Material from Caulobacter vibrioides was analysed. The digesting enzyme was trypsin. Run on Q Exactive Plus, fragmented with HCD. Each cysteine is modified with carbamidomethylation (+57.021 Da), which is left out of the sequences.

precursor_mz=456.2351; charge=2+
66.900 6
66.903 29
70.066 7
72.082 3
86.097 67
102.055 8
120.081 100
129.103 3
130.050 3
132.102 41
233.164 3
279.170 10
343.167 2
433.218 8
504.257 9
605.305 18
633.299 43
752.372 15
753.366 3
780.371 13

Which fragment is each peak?
immonium F 120.081 | immonium L/I 86.097 | b5 633.299 | y1 132.102 | a5 605.305 | a6 752.372 | b6 780.371 | y2 279.170 | b4 504.257 | b3 433.218 | immonium E 102.055

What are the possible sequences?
{"RFEAEFL": "95%"}

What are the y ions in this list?
y1 and y2.

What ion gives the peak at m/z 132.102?
m/z 132.102 is y1: the last residue (L), charge 1+.